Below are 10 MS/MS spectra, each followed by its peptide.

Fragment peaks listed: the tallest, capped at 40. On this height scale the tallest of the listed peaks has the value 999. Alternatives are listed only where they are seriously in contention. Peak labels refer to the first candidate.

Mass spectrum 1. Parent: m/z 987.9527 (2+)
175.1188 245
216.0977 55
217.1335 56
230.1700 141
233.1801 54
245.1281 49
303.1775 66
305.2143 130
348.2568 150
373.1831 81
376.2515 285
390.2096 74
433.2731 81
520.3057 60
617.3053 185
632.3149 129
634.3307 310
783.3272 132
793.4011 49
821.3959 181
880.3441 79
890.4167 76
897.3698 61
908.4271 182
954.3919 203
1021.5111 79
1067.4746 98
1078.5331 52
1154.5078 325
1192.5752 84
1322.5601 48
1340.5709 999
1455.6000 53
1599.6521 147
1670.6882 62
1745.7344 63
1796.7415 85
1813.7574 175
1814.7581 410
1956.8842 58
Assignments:
mz,ion
175.1188,y1 +R
303.1775,y2 +Q
390.2096,y3 +S
634.3307,y5 +PF
783.3272,y6 +C[+45.9877]
897.3698,y7 +N
954.3919,y8 +G
1067.4746,y9 +I
1154.5078,y10 +S
1340.5709,y12 +GE
1455.6000,y13 +D
1599.6521,y15 +GS
376.2515,b1 +[+304.2071]-A
433.2731,b2 +G
520.3057,b3 +S
821.3959,b6 +DGE
908.4271,b7 +S
1021.5111,b8 +I
1078.5331,b9 +G
1192.5752,b10 +N
373.1831,y3-NH3
617.3053,y5-NH3
880.3441,y7-NH3
1322.5601,y12-H2O
890.4167,b7-H2O
348.2568,a1
793.4011,a6
216.0977,internal-SQ
217.1335,internal-PF-CO
245.1281,internal-PF
305.2143,tag ion
Likeliest peptide: [+304.2071]-AGSDGESIGNC[+45.9877]PFSQR
Confidence: very likely
Other contenders: none in contention

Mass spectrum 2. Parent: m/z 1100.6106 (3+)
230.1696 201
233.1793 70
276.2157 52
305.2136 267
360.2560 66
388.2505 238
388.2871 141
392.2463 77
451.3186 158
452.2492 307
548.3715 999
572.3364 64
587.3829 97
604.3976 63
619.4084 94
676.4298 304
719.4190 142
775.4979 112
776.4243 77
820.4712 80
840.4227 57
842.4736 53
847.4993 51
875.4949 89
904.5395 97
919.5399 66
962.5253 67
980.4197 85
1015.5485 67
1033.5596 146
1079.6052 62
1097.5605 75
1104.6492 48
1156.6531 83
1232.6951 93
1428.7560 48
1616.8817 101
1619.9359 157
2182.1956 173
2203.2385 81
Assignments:
mz,ion
451.3186,y1 +K[TMTpro]
548.3715,y2 +P
619.4084,y3 +A
676.4298,y4 +G
775.4979,y5 +V
388.2505,y5++
904.5395,y6 +E
1104.6492,y8 +SL
1616.8817,y13
2203.2385,y16 +PGK[TMTpro]
452.2492,b1 +[TMTpro]-M[Oxidation]
840.4227,b5
1097.5605,b8 +VSA
842.4736,b11++ +PGK[TMTpro]
572.3364,b3-CH4SO
776.4243,b5-CH4SO
875.4949,b6-CH4SO
962.5253,b7-CH4SO
1033.5596,b8-CH4SO
1619.9359,b11-CH4SO
587.3829,internal-PGK[TMTpro]
305.2136,tag ion
Likeliest peptide: [TMTpro]-M[Oxidation]PSFGVSAPGK[TMTpro]PSQEASLEVGAPK[TMTpro]
Confidence: very likely
Other contenders: none in contention

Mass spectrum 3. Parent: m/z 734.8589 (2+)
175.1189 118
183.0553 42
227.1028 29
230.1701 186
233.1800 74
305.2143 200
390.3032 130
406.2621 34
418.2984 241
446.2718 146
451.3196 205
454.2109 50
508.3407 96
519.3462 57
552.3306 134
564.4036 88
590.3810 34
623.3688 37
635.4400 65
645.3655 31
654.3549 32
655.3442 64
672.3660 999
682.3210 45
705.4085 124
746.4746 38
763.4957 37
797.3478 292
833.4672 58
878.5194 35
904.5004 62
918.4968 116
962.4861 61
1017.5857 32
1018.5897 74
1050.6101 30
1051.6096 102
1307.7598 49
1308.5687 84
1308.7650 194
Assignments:
mz,ion
175.1189,y1 +R
446.2718,y4 +TGL
672.3660,y6 +PE
454.2109,b1 +[+304.2071]-C[+45.9877]
682.3210,b3 +VE
797.3478,b4 +D
654.3549,y6-H2O
655.3442,y6-NH3
305.2143,tag ion
Likeliest peptide: [+304.2071]-C[+45.9877]VEDPETGLR
Confidence: very likely
Other contenders: none in contention

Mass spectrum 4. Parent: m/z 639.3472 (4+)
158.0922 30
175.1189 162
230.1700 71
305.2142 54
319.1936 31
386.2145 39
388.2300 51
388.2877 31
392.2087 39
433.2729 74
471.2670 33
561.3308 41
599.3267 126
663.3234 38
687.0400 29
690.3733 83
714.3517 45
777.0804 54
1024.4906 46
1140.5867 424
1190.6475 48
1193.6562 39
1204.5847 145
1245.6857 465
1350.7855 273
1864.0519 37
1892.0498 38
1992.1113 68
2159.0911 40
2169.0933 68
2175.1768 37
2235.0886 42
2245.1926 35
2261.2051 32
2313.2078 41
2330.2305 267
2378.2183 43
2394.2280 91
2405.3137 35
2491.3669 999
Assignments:
mz,ion
175.1189,y1 +R
388.2300,y4 +AAA
663.3234,y6 +QM[Oxidation]
1204.5847,y11
433.2729,b1 +[TMTpro]-Q
561.3308,b2 +Q
690.3733,b3 +E
1350.7855,b6 +LK[TMTpro]D
1892.0498,b11
158.0922,y1-NH3
471.2670,y5-CH4SO
599.3267,y6-CH4SO
714.3517,y7-CH4SO
1140.5867,y11-CH4SO
1864.0519,a11
305.2142,tag ion
Likeliest peptide: [TMTpro]-QQELK[TMTpro]DVGNRDQM[Oxidation]AAAR
Confidence: very likely
Other contenders: none in contention

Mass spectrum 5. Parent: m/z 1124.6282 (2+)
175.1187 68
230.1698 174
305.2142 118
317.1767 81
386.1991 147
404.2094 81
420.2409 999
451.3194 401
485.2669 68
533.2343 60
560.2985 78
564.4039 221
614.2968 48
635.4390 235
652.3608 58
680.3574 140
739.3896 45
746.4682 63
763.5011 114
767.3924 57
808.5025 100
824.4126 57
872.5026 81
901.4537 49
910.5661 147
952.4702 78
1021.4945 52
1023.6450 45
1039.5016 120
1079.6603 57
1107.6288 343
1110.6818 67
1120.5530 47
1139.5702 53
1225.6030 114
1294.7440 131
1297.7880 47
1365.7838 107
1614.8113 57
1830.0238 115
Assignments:
mz,ion
451.3194,y1 +K[TMTpro]
564.4039,y2 +L
635.4390,y3 +A
763.5011,y4 +Q
910.5661,y5 +F
1023.6450,y6 +L
1110.6818,y7 +S
420.2409,b1 +[TMTpro]-D
680.3574,b3 +PY
767.3924,b4 +S
824.4126,b5 +G
952.4702,b6 +Q
1039.5016,b7 +S
1225.6030,b9 +VS
746.4682,y4-NH3
1021.4945,b7-H2O
1120.5530,b8-H2O
652.3608,a3
739.3896,a4
533.2343,internal-PYSGQ
305.2142,tag ion
Likeliest peptide: [TMTpro]-DPYSGQSVSLFQALK[TMTpro]
Confidence: near certain
Other contenders: none in contention

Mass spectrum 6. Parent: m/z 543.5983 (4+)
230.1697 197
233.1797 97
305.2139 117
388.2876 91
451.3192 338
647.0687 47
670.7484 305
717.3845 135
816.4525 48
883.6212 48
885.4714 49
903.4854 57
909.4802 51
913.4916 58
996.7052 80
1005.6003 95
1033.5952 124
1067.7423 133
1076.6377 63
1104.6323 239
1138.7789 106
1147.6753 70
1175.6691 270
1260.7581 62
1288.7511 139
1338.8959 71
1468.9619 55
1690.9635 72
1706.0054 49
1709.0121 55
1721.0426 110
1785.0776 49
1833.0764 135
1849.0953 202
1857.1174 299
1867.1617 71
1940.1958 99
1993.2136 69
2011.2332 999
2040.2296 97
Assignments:
mz,ion
451.3192,y1 +K[TMTpro]
883.6212,y2 +K[TMTpro]
996.7052,y3 +L
1067.7423,y4 +A
1138.7789,y5 +A
1338.8959,y7 +SL
1033.5952,b7
1104.6323,b8 +A
1175.6691,b9 +A
1288.7511,b10 +L
1721.0426,b11 +K[TMTpro]
717.3845,b4-NH3
816.4525,b5-NH3
903.4854,b6-NH3
1005.6003,a7
1076.6377,a8
1147.6753,a9
1260.7581,a10
305.2139,tag ion
Likeliest peptide: [TMTpro]-ERSGVSLAALK[TMTpro]K[TMTpro]
Confidence: near certain
Other contenders: none in contention

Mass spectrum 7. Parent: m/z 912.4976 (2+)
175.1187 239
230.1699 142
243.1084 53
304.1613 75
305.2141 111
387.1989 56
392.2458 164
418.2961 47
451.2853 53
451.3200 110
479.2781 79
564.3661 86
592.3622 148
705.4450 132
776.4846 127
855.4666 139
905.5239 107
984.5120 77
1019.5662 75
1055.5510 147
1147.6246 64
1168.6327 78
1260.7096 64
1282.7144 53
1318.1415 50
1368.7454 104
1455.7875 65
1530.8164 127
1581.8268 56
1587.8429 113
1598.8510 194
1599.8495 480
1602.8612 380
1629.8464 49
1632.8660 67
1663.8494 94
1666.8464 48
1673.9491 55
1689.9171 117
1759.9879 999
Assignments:
mz,ion
175.1187,y1 +R
304.1613,y2 +E
392.2458,b1 +[TMTpro]-S
479.2781,b2 +S
592.3622,b3 +L
705.4450,b4 +L
776.4846,b5 +A
905.5239,b6 +E
1019.5662,b7 +N
1147.6246,b8 +Q
1260.7096,b9 +I
387.1989,y3-CH4SO
855.4666,y7-CH4SO
984.5120,y8-CH4SO
1055.5510,y9-CH4SO
1168.6327,y10-CH4SO
1368.7454,y12-CH4SO
451.2853,a2
564.3661,a3
305.2141,tag ion
Likeliest peptide: [TMTpro]-SSLLAENQILM[Oxidation]ER
Confidence: near certain
Other contenders: none in contention

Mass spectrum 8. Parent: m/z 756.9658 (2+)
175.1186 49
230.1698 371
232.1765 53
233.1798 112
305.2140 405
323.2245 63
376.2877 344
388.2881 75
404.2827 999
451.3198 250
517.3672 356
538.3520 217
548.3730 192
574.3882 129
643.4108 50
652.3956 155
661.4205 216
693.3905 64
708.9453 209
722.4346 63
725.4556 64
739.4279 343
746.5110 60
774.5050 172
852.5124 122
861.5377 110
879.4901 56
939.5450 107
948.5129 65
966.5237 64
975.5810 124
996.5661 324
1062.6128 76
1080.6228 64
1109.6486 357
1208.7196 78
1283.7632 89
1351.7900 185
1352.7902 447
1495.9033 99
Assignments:
mz,ion
451.3198,y1 +K[TMTpro]
538.3520,y2 +S
652.3956,y3 +N
739.4279,y4 +S
852.5124,y5 +L
939.5450,y6 +S
996.5661,y7 +G
1109.6486,y8 +I
404.2827,b1 +[TMTpro]-V
517.3672,b2 +I
574.3882,b3 +G
661.4205,b4 +S
774.5050,b5 +L
861.5377,b6 +S
975.5810,b7 +N
1062.6128,b8 +S
643.4108,b4-H2O
376.2877,a1
746.5110,a5
305.2140,tag ion
Likeliest peptide: [TMTpro]-VIGSLSNSK[TMTpro]
Confidence: near certain
Other contenders: none in contention

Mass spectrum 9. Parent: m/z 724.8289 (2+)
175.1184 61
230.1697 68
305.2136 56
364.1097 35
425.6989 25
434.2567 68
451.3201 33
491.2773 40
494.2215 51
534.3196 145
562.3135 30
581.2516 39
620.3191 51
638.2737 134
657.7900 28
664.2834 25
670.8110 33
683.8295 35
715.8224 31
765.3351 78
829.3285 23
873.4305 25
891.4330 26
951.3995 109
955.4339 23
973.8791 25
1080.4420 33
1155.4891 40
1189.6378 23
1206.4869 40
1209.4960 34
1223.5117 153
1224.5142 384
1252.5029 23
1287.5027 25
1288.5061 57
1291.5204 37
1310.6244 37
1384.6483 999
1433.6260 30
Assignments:
mz,ion
175.1184,y1 +R
494.2215,y4 +LGC[+45.9877]
581.2516,y5 +S
829.3285,y7 +TM[+15.9949]
434.2567,b1 +[+304.2071]-E
491.2773,b2 +G
620.3191,b3 +E
955.4339,b6 +TM[+15.9949]S
364.1097,y3-NH3
765.3351,y7-CH4SO
951.3995,y9-CH4SO
891.4330,b6-CH4SO
715.8224,p-H2O++
305.2136,tag ion
Likeliest peptide: [+304.2071]-EGETM[+15.9949]SLGC[+45.9877]R
Confidence: very likely
Other contenders: none in contention

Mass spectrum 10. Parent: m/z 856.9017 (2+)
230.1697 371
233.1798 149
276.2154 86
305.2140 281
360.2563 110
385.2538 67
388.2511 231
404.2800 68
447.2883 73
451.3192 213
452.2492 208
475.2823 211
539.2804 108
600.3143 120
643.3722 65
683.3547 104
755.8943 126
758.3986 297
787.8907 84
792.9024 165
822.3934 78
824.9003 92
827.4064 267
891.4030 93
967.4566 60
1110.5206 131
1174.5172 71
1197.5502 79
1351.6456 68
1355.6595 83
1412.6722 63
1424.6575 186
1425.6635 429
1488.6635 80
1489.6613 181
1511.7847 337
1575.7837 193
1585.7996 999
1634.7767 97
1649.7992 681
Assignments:
mz,ion
451.3192,y1 +K[+304.2071]
600.3143,y2 +C[+45.9877]
891.4030,y5 +GSM[+15.9949]
1174.5172,y8 +PAD
452.2492,b1 +[+304.2071]-M[+15.9949]
539.2804,b2 +S
822.3934,b5 +PAD
683.3547,y3-CH4SO
827.4064,y5-CH4SO
1110.5206,y8-CH4SO
1197.5502,y9-CH4SO
475.2823,b2-CH4SO
643.3722,b4-CH4SO
758.3986,b5-CH4SO
824.9003,p-CH4SO++
305.2140,tag ion
Likeliest peptide: [+304.2071]-M[+15.9949]SPADGSM[+15.9949]C[+45.9877]K[+304.2071]
Confidence: very likely
Other contenders: none in contention

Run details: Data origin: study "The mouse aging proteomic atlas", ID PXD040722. The sample material stems from Mus musculus. The protease here was trypsin. The peptides were measured on Orbitrap Fusion Lumos.